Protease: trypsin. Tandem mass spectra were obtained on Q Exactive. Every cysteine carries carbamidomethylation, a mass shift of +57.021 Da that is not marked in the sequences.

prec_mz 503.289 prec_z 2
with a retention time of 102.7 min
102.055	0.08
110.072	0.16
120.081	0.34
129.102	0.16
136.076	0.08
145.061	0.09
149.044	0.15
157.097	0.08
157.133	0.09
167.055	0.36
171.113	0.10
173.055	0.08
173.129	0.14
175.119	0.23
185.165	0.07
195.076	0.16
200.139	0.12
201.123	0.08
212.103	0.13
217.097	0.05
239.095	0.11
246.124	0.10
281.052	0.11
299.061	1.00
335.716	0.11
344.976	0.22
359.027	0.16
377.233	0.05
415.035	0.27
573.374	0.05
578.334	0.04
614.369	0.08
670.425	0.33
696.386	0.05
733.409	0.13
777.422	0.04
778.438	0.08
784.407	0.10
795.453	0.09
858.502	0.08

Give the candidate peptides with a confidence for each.
FSTPTALLR
Confidence: almost certain
Other candidates: -

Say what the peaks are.
ion	m/z
immonium F	120.081
y1	175.119
b2-H2O	217.097
y6²⁺	335.716
y7-H2O²⁺	377.233
y5	573.374
y6	670.425
y8	858.502

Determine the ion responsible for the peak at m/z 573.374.
The signal at m/z 573.374 corresponds to y5, namely the last 5 residues (TALLR), charge 1+.

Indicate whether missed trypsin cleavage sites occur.
No.

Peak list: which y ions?
y1, y5, y6 and y8.